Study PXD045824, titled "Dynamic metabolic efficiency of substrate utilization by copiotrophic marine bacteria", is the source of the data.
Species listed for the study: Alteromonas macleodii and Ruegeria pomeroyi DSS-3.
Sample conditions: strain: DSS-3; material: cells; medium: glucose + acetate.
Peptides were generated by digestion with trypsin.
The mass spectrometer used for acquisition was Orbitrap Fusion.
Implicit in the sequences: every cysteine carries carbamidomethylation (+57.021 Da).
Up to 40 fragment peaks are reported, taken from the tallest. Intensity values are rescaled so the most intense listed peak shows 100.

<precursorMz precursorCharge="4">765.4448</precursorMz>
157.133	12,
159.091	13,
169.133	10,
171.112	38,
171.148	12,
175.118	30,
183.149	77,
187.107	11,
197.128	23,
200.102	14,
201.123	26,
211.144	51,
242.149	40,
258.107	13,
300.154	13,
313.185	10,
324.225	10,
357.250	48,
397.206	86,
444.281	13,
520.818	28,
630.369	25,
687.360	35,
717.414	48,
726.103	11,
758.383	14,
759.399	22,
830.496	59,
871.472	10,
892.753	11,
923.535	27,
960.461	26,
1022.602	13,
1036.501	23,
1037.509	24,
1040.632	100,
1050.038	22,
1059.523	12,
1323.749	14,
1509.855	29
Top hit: VAAAQAAALRPFLAGTPLADLPLLSSVSPLK
Posterior probability: 0.90
Explained intensity: 50%; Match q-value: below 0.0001; Source protein: 2`,3`-cyclic-nucleotide 2`-phosphodiesterase, putative (SPO3542, Q5LMM1); Organism: Ruegeria pomeroyi
Assignments: 171.112 = b2, 242.149 = b3, 300.154 = internal LAD, 313.185 = b4, 324.225 = internal LPL, 357.250 = y3, 397.206 = internal PLAD, 444.281 = y4, 520.818 = y10²⁺, 717.414 = y7, 830.496 = y8, 923.535 = b10, 1040.632 = y10, 1509.855 = b16